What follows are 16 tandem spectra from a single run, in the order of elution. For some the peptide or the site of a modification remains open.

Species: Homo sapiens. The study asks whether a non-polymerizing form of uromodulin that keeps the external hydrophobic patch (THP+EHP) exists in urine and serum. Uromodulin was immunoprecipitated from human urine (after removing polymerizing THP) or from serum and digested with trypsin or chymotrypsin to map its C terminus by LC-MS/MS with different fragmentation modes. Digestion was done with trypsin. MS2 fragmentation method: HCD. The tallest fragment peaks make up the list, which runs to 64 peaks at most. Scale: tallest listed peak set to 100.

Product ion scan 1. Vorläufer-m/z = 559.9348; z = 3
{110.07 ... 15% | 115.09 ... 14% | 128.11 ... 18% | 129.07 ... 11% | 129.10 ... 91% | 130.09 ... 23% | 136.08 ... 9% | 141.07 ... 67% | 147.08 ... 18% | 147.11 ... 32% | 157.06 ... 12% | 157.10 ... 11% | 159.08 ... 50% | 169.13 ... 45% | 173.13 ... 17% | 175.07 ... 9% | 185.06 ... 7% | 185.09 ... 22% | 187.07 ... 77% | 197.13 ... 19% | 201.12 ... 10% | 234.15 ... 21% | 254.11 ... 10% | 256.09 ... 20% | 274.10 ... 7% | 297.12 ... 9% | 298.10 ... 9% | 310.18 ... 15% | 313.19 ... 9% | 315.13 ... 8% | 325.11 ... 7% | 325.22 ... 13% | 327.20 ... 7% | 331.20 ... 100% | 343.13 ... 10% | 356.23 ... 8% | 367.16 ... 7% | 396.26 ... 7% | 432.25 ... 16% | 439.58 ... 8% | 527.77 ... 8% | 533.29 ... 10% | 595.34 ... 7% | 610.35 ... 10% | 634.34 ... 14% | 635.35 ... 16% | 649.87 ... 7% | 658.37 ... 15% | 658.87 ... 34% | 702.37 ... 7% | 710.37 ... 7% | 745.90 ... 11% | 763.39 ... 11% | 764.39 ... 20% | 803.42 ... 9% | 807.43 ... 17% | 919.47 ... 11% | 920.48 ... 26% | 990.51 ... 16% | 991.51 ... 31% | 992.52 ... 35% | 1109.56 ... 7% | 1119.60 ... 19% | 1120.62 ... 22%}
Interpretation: VTAC(+57.02)HSSQPN(+0.98)ATLYK (90%)
Annotated peaks:
- immonium H, 110.07
- y1-H2O, 129.10
- y1-NH3, 130.09
- immonium Y, 136.08
- y2-NH3^2, 147.08
- y1, 147.11
- a2, 173.13
- b2, 201.12
- y2, 310.18
- y5, 595.34
- y6, 710.37
- y7, 807.43
- y10, 1109.56

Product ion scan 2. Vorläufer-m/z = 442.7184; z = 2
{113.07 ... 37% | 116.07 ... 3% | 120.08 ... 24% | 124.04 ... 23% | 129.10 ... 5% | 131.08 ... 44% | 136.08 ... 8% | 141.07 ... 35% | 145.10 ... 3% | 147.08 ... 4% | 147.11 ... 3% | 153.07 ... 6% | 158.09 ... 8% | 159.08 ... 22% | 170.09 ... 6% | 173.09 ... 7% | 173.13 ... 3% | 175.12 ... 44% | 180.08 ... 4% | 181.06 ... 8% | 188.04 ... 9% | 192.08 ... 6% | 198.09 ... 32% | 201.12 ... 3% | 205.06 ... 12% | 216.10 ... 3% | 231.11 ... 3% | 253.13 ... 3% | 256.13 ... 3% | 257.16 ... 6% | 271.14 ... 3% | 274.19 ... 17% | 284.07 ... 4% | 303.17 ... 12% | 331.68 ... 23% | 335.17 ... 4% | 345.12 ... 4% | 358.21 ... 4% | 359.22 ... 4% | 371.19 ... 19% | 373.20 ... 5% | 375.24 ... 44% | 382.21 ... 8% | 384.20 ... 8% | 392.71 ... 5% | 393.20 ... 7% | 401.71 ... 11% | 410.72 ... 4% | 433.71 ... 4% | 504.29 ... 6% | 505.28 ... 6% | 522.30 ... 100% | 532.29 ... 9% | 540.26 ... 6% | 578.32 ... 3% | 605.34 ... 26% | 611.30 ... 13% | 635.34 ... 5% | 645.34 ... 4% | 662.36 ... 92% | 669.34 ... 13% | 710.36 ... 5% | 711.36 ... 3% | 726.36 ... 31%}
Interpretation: GTGM(+15.99)FTVR (99%)
Annotated peaks:
- immonium F, 120.08
- a2, 131.08
- b2-H2O, 141.07
- y1-NH3, 158.09
- b2, 159.08
- internal-TV-CO, 173.13
- y1, 175.12
- b3-H2O, 198.09
- internal-TV, 201.12
- internal-GM(+15.99), 205.06
- b3, 216.10
- y2-NH3, 257.16
- y2, 274.19
- y5-CH4SO^2, 303.17
- y5^2, 335.17
- b4-H2O, 345.12
- y3-NH3, 358.21
- y3, 375.24
- precursor-CH4SO^2, 410.72
- precursor-H2O^2, 433.71
- y4-H2O, 504.29
- y4-NH3, 505.28
- y4, 522.30
- y5-CH4SO, 605.34
- y6-CH4SO, 662.36
- y5, 669.34
- y6, 726.36

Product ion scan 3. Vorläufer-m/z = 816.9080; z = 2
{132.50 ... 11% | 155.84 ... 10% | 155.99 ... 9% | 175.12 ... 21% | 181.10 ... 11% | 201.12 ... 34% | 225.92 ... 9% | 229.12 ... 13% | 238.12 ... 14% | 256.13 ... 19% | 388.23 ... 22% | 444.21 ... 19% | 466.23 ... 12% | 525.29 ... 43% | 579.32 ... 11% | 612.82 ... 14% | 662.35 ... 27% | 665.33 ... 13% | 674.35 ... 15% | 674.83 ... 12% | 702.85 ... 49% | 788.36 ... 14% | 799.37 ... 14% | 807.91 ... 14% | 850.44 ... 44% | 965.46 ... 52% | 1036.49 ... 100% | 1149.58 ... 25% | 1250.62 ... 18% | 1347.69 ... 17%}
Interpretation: DLGPTLAN(+0.98)STHHNVR (99%)
Annotated peaks:
- y1, 175.12
- a2, 201.12
- b2, 229.12
- internal-GPT-H2O, 238.12
- internal-GPT, 256.13
- y3, 388.23
- b5-H2O, 466.23
- y4, 525.29
- b6-H2O, 579.32
- y5, 662.35
- y12-H2O^2, 665.33
- y12^2, 674.35
- y13^2, 702.85
- precursor-H2O^2, 807.91
- y7, 850.44
- y8, 965.46
- y9, 1036.49
- y10, 1149.58
- y11, 1250.62
- y12, 1347.69

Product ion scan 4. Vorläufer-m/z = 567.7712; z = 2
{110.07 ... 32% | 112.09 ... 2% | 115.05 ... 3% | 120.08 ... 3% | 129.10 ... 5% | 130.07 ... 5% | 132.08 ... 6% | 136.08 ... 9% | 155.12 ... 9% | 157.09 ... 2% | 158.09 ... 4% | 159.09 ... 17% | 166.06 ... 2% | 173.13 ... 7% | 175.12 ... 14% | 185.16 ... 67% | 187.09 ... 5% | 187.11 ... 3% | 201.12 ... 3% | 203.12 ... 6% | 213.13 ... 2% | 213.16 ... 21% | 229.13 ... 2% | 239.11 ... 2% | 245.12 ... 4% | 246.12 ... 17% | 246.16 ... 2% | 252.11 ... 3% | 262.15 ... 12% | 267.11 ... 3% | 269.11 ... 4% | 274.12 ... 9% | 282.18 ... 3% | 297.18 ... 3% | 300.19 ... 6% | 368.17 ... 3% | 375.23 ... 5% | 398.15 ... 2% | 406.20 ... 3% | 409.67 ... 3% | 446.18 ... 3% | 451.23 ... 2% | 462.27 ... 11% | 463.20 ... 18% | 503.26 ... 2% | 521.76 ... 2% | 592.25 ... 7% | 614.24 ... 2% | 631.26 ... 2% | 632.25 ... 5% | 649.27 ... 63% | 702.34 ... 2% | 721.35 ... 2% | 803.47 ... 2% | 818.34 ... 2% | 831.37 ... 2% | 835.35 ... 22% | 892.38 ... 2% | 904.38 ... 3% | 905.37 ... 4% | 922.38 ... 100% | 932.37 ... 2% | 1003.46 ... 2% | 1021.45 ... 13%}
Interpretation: IVSWGEGC(+57.02)AR (99%)
Annotated peaks:
- immonium R-NH3, 112.09
- y1-NH3, 158.09
- immonium W, 159.09
- y1, 175.12
- a2, 185.16
- internal-VS, 187.11
- b2, 213.16
- y2-NH3, 229.13
- internal-SW-CO, 246.12
- y2, 246.16
- internal-SW, 274.12
- b3-H2O, 282.18
- b3, 300.19
- y7-NH3^2, 409.67
- y4-NH3, 446.18
- y4, 463.20
- y5, 592.25
- y6-H2O, 631.26
- y6-NH3, 632.25
- y6, 649.27
- y7, 835.35
- y8, 922.38
- y9, 1021.45

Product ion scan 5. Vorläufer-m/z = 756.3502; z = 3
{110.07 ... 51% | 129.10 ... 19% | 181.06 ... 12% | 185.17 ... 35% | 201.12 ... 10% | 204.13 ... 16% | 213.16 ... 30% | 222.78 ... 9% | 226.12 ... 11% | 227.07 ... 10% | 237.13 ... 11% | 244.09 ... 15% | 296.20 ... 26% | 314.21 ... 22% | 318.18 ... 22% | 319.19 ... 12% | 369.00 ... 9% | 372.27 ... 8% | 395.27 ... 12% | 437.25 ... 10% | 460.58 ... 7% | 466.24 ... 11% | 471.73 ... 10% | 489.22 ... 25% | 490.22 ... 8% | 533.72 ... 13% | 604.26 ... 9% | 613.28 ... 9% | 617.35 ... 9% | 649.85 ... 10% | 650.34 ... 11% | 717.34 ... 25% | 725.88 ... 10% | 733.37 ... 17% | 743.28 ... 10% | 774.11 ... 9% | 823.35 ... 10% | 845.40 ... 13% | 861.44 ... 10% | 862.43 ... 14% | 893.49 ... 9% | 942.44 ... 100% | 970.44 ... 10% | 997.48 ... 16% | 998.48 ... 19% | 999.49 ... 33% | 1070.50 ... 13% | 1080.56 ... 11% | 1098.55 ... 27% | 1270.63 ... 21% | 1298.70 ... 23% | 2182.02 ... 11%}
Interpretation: QDLN(+0.98)SSDVHSLQPQLDC(+57.02)GPR (85%)
Annotated peaks:
- immonium H, 110.07
- b2-NH3, 227.07
- b2, 244.09
- internal-VHSL, 437.25
- internal-HSLQ, 466.24
- y8^2, 471.73
- y4, 489.22
- b9-H2O^2, 490.22
- b10-H2O^2, 533.72
- y5, 604.26
- y6, 717.34
- b7-H2O, 743.28
- y7, 845.40
- y8, 942.44
- y9, 1070.50
- y11, 1270.63

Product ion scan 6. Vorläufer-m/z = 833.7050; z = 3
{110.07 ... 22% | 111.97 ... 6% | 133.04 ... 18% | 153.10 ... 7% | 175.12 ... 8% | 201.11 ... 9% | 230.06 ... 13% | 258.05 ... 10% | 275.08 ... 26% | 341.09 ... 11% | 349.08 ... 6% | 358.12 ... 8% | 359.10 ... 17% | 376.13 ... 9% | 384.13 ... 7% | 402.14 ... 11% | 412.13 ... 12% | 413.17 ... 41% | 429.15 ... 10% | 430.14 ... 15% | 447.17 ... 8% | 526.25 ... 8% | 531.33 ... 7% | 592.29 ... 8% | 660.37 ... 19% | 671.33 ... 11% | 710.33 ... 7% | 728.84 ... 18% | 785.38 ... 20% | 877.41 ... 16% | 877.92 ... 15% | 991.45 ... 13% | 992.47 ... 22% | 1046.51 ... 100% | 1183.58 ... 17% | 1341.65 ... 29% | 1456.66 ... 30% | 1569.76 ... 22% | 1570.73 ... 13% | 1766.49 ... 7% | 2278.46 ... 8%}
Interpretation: C(+39.99)NTAAPM(+15.99)WLNGTHPSSDEGIVSR (35%)
Annotated peaks:
- immonium H, 110.07
- y1, 175.12
- a2, 230.06
- b2, 258.05
- b3-H2O, 341.09
- b3, 359.10
- a4, 402.14
- b4-H2O, 412.13
- b4, 430.14
- y5, 531.33
- y11^2, 592.29
- y6, 660.37
- y13^2, 671.33
- y16^2, 877.92
- y18-NH3^2, 991.45
- y10, 1046.51
- y11, 1183.58
- y13, 1341.65

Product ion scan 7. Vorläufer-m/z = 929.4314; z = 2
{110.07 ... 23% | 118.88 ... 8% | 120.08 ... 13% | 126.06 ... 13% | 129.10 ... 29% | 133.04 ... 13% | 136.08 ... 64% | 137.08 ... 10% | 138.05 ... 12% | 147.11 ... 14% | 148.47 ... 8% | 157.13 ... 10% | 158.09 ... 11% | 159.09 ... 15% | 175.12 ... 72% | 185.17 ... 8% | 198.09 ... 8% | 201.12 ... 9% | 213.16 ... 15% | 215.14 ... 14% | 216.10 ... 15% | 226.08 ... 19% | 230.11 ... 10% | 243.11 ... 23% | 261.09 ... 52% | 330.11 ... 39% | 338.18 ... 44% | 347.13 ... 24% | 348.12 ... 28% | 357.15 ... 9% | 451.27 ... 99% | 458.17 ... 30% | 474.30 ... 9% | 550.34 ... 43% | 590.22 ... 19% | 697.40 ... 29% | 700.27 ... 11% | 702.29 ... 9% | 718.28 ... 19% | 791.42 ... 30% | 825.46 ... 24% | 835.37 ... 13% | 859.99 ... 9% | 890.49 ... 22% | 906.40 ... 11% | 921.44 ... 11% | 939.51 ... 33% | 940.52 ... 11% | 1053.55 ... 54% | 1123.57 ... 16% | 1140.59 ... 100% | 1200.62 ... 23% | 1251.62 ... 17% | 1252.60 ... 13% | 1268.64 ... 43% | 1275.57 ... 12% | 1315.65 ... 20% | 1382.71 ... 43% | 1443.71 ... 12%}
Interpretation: YN(-17.03)SQNQSNNQFVLYR (70%)
Annotated peaks:
- immonium F, 120.08
- immonium Y, 136.08
- immonium Y M+1, 137.08
- y1-NH3, 158.09
- y1, 175.12
- internal-VL-CO, 185.17
- internal-SQ-H2O, 198.09
- internal-VL, 213.16
- internal-SQ, 216.10
- internal-QN, 243.11
- b2, 261.09
- b3-H2O, 330.11
- y2, 338.18
- b3, 348.12
- internal-NNQ, 357.15
- y3, 451.27
- b4-H2O, 458.17
- y4, 550.34
- b5, 590.22
- y5, 697.40
- b6-H2O, 700.27
- b6, 718.28
- y6, 825.46
- y7, 939.51
- y8, 1053.55
- y9-NH3, 1123.57
- y9, 1140.59
- y10-NH3, 1251.62
- y10, 1268.64

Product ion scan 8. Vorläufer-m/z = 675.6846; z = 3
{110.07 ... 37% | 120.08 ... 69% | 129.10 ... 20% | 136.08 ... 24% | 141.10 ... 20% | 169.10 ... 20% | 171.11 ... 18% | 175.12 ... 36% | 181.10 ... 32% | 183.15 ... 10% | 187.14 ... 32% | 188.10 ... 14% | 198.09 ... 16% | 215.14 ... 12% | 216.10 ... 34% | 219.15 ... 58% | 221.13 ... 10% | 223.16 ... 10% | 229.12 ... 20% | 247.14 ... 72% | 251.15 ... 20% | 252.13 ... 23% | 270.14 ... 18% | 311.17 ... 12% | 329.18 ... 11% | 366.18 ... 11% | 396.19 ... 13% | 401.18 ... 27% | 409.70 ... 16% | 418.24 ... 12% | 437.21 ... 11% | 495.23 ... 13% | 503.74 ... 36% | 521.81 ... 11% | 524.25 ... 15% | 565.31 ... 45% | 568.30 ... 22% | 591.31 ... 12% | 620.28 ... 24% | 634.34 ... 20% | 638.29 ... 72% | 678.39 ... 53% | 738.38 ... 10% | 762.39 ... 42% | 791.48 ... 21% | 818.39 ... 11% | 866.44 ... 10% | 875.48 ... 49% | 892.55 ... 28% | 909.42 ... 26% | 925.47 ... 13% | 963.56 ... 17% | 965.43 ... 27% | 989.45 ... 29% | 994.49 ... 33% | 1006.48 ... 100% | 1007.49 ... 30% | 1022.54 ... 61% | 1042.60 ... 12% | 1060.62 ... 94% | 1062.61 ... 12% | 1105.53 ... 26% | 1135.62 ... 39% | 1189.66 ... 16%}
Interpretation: HLN(+0.98)ASNPTEPATIIFTAAR (95%)
Annotated peaks:
- immonium H, 110.07
- immonium F, 120.08
- y1, 175.12
- a2, 223.16
- b2, 251.15
- internal-PAT-H2O, 252.13
- internal-PAT, 270.14
- b3, 366.18
- b8-H2O^2, 409.70
- y4, 418.24
- b4, 437.21
- y10-H2O^2, 521.81
- b5, 524.25
- y5, 565.31
- b6-H2O, 620.28
- b6, 638.29
- y6, 678.39
- y7, 791.48
- y9, 963.56
- b9, 965.43
- y10-H2O, 1042.60
- y10, 1060.62
- y11, 1189.66

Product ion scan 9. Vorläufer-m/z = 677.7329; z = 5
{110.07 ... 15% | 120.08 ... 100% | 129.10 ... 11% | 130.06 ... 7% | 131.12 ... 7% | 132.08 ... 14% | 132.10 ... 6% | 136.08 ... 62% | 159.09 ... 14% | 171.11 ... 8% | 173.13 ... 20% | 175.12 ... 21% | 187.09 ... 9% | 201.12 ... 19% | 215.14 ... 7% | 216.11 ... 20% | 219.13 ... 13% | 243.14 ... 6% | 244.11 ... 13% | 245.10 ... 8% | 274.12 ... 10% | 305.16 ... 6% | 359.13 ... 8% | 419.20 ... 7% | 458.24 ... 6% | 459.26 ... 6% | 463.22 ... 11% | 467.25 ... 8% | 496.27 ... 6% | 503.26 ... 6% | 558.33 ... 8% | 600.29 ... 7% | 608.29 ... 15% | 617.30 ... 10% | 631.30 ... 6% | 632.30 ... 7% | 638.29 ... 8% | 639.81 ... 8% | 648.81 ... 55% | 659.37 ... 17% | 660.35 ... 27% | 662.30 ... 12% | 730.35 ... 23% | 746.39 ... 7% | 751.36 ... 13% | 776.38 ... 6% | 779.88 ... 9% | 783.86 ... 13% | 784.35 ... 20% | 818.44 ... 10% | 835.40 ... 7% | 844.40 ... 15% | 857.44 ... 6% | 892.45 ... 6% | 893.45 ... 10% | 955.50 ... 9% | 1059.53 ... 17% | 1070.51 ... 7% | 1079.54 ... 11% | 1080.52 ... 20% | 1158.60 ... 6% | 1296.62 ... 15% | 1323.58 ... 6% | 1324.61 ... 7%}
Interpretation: LGAN(+0.98)GSHIPQTSSVFSIEVYPEDHSELQSVR (90%)
Annotated peaks:
- immonium H, 110.07
- immonium F, 120.08
- immonium Y, 136.08
- b2, 171.11
- internal-SI-CO, 173.13
- y1, 175.12
- internal-SI, 201.12
- internal-IE-CO, 215.14
- internal-IE, 243.14
- y10^2, 600.29
- b13-H2O^2, 617.30
- b7, 638.29
- y11-H2O^2, 639.81
- y11^2, 648.81
- y12^2, 730.35
- y13^2, 779.88
- y7, 818.44
- y14-H2O^2, 835.40
- y14^2, 844.40
- y8, 955.50
- b11-H2O, 1059.53
- y9, 1070.51
- y11, 1296.62

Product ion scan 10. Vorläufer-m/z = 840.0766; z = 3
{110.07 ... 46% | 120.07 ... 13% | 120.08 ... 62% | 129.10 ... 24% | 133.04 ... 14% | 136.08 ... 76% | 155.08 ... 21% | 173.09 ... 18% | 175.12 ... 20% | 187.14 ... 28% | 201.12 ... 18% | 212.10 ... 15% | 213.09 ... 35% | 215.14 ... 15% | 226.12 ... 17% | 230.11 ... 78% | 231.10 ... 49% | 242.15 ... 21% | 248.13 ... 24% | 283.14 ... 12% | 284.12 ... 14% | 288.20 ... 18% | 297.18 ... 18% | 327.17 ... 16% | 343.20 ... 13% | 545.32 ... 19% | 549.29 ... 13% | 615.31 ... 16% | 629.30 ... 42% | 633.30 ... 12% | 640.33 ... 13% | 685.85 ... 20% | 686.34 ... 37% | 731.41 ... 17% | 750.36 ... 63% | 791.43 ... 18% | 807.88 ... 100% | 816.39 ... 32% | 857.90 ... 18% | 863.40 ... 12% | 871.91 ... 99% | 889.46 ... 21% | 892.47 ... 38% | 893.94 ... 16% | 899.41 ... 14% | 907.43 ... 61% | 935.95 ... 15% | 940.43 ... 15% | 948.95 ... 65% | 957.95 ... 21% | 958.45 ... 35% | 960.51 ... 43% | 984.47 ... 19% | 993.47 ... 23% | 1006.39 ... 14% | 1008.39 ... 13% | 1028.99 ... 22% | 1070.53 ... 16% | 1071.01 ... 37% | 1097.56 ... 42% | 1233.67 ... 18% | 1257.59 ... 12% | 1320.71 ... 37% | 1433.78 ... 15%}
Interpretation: none found

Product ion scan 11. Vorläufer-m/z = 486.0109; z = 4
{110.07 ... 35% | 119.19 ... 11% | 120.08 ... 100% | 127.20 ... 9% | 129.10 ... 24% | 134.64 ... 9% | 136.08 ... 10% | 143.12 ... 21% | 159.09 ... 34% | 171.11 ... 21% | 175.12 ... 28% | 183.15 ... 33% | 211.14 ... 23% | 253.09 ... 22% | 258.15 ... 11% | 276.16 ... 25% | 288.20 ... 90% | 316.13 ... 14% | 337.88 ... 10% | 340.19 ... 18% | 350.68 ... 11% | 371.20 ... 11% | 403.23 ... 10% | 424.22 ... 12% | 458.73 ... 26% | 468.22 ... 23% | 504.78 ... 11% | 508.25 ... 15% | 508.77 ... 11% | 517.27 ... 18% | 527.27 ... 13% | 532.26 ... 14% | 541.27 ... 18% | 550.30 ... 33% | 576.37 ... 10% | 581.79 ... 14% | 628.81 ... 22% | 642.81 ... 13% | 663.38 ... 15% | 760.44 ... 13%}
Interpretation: VPGASHIHFSFPLFDIR at M+1 (90%)
Annotated peaks:
- immonium H, 110.07
- immonium F, 120.08
- y1, 175.12
- internal-PL-CO, 183.15
- internal-PL, 211.14
- y2, 288.20
- y3, 403.23
- b10-H2O^2, 508.25
- b10^2, 517.27
- y4, 550.30
- b11-H2O^2, 581.79
- y5, 663.38
- y6, 760.44

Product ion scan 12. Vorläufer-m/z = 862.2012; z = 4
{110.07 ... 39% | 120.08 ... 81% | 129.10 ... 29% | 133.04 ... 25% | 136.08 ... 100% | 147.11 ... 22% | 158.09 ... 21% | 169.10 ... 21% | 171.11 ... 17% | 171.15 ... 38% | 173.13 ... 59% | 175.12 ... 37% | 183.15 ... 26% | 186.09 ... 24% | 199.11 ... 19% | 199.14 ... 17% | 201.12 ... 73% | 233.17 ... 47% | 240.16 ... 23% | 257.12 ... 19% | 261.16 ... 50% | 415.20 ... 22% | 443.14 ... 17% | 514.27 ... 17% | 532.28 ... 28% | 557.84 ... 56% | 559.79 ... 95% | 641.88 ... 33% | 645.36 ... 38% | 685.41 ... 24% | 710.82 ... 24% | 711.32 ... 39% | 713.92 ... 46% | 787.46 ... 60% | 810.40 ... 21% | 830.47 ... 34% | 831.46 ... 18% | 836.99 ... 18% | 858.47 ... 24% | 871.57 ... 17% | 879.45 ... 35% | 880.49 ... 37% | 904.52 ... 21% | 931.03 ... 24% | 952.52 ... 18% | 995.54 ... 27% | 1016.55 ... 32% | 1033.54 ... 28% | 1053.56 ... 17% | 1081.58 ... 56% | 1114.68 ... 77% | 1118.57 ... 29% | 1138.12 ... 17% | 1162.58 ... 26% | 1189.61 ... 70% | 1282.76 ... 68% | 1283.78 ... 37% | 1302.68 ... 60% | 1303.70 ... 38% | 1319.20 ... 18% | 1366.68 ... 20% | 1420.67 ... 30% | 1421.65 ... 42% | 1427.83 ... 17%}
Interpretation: IFLYSGEPTYLGN(+0.98)ETSVFGPTGN(+0.98)KTLGLAIKR (85%)
Annotated peaks:
- immonium F, 120.08
- immonium Y, 136.08
- y1-NH3, 158.09
- y1, 175.12
- a2, 233.17
- b2, 261.16
- internal-PTYLG, 532.28
- y10^2, 557.84
- y13^2, 685.41
- y14^2, 713.92
- y15^2, 787.46
- b7, 810.40
- y16^2, 836.99
- y8, 871.57
- y17^2, 880.49
- y18^2, 931.03
- y19^2, 995.54
- y21^2, 1081.58
- y10, 1114.68
- y22^2, 1138.12

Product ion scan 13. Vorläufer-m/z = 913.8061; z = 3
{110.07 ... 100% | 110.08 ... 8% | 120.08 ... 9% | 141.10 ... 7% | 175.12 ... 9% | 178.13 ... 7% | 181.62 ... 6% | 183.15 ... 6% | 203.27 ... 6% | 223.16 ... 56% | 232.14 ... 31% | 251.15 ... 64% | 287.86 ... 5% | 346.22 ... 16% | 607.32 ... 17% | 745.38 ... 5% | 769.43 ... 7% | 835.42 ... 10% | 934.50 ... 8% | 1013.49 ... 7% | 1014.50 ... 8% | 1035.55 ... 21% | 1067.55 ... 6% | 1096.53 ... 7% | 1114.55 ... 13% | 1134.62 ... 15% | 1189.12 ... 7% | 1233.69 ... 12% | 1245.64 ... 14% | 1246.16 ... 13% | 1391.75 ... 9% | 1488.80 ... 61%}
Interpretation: HLLEYIN(+0.98)ETHPGTVVTVLDLFDGR (90%)
Annotated peaks:
- immonium H, 110.07
- immonium F, 120.08
- y1, 175.12
- a2, 223.16
- y2, 232.14
- b2, 251.15
- b3-H2O, 346.22
- y5, 607.32
- b6, 769.43
- y7, 835.42
- y8, 934.50
- b8, 1013.49
- b8 M+1, 1014.50
- y9, 1035.55
- b9-H2O, 1096.53
- b9, 1114.55
- y10, 1134.62
- y11, 1233.69
- b22-H2O^2, 1245.64
- y13, 1391.75
- y14, 1488.80

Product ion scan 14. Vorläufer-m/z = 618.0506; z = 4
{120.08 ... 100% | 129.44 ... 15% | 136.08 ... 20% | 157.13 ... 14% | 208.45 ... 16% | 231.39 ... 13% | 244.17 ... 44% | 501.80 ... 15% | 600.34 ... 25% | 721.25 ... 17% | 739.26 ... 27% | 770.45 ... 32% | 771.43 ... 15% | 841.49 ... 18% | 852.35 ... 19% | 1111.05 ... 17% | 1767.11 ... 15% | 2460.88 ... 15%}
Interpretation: C(+57.02)M(+15.99)WSSALNSLN(+0.98)LSFAGLEQVPK (55%); else C(+57.02)M(+15.99)WSSALN(+0.98)SLNLSFAGLEQVPK (35%)
Annotated peaks for the leading candidate:
- immonium F, 120.08
- y2, 244.17
- y5, 600.34
- b6-H2O, 721.25
- b6, 739.26
- y7, 770.45
- y8, 841.49
- b7, 852.35

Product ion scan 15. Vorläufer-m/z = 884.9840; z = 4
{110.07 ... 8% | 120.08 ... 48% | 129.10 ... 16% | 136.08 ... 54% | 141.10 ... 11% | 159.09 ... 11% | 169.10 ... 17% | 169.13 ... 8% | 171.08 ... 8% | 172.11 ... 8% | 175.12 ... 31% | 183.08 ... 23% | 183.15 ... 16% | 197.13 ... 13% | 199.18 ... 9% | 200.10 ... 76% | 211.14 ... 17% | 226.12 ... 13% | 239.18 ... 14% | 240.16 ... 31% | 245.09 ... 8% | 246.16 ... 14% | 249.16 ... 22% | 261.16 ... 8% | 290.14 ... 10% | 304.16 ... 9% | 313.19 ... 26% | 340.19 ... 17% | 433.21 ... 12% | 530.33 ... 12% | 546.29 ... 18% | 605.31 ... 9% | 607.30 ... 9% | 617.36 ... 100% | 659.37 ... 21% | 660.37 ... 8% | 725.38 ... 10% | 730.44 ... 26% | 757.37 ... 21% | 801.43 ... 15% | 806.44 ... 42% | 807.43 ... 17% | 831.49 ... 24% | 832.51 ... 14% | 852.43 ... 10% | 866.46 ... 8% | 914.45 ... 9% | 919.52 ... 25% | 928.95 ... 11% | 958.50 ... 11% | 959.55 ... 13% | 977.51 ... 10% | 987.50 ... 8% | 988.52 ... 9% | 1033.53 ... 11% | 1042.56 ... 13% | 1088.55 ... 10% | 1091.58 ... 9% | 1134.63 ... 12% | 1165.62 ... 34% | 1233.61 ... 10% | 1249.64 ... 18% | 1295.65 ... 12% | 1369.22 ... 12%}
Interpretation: AQIINDAFNLASAHKVPVTLALN(+0.98)NTLFLIEER (80%); else AQIINDAFNLASAHKVPVTLALNN(+0.98)TLFLIEER (5%)
Annotated peaks for the leading candidate:
- immonium H, 110.07
- immonium F, 120.08
- a2, 172.11
- y1, 175.12
- b2-NH3, 183.08
- b2, 200.10
- y2, 304.16
- b3, 313.19
- y3, 433.21
- y4, 546.29
- y5, 659.37
- y6, 806.44
- y7, 919.52
- b9, 987.50
- y9, 1134.63
- y10, 1249.64

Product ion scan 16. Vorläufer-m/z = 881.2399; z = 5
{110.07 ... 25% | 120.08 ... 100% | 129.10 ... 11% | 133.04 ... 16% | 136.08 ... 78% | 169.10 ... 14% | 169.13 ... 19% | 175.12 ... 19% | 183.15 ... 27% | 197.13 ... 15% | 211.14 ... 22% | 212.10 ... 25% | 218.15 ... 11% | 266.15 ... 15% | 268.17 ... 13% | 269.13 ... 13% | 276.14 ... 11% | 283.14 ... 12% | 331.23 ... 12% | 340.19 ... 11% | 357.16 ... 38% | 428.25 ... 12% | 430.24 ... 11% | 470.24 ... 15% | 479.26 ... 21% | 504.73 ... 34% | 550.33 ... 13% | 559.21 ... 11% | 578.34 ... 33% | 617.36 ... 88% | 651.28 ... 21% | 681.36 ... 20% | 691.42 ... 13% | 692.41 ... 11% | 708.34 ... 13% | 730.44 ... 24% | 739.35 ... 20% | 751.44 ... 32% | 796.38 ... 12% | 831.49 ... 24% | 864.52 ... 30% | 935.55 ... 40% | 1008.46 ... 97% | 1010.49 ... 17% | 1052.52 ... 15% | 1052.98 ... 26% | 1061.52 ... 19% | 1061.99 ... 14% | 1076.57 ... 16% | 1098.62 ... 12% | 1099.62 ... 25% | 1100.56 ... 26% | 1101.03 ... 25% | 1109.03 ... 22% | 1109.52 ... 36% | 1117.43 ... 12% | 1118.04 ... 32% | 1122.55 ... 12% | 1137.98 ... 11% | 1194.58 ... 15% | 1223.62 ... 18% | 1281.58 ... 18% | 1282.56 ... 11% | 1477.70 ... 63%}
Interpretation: QNESHN(+0.98)FSGDIALLELQHSIPLGPNVLPVC(+57.02)LPDN(+0.98)ETLYR (30%); else QN(+0.98)ESHNFSGDIALLELQHSIPLGPNVLPVC(+57.02)LPDN(+0.98)ETLYR (25%); else Q(+0.98)NESHNFSGDIALLELQHSIPLGPNVLPVC(+57.02)LPDN(+0.98)ETLYR (5%)
The peaks do not settle the modification site.
Annotated peaks for the leading candidate:
- immonium H, 110.07
- immonium F, 120.08
- immonium C(cam), 133.04
- immonium Y, 136.08
- internal-PV-CO, 169.13
- y1, 175.12
- internal-IP-CO, 183.15
- internal-PV, 197.13
- internal-IP, 211.14
- internal-PN, 212.10
- internal-PLG, 268.17
- internal-GPN, 269.13
- internal-PVC(+57.02), 357.16
- internal-LPVC(+57.02), 470.24
- internal-PLGPN, 479.26
- y8^2, 504.73
- b10^2, 559.21
- internal-PLGPNV, 578.34
- b12^2, 651.28
- y5, 681.36
- y12^2, 739.35
- y6, 796.38
- y8, 1008.46
- b19-NH3^2, 1052.98
- b20-H2O^2, 1109.03
- b20-NH3^2, 1109.52
- b10, 1117.43
- b20^2, 1118.04
- y10, 1281.58
- y12, 1477.70